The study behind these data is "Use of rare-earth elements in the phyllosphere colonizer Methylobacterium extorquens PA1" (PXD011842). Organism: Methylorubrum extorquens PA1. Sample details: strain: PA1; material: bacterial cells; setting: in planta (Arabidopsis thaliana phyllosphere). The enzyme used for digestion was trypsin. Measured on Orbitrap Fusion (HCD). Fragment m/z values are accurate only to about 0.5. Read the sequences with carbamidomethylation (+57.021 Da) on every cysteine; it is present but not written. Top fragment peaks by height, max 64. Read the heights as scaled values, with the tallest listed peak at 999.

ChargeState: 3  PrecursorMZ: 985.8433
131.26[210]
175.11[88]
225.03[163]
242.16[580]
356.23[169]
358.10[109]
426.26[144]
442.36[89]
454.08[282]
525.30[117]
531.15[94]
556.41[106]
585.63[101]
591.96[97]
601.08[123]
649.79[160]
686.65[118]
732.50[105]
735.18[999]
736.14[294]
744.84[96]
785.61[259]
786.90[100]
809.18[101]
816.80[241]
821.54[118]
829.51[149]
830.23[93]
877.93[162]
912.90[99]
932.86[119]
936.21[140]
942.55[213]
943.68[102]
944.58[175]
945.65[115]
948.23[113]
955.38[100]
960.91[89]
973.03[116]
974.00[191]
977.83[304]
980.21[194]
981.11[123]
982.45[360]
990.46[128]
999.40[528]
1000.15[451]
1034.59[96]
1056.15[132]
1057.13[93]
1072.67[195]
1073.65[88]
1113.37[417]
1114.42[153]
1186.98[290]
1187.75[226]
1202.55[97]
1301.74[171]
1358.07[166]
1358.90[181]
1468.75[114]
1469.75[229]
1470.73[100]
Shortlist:
- IQNDLFDLGADLATPPSDKPLGYEPLR (prob. 0.99)
Modifications: none
Error: +1.9 ppm
Share of listed intensity explained: 46%
Cleavages seen: 13 of 26
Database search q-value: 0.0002
Protein match: Corrinoid adenosyltransferase (meaD, A0A2N9AUP8)
Protein positions: 63-89
Residues whose order the peaks leave open: D4-L5, D7-L8, G9-D11, L12-A13, P16-D18, P20-L26
Assignments:
  175.11 y1
  242.16 b2
  356.23 b3
  686.65 y12^2
  735.18 y13^2
  785.61 y14^2
  877.93 y16^2
  942.55 b8-17 or b18^2
  944.58 y8
  945.65 y8 M+1
  948.23 y26^3
  980.21 p-18^3
  999.40 y19^2
  1072.67 y9
  1073.65 y9 M+1
  1113.37 y21^2
  1186.98 y22^2
  1202.55 b11
  1358.07 y25^2
  1468.75 y13
  1469.75 b14-18
  1470.73 b14-18 M+1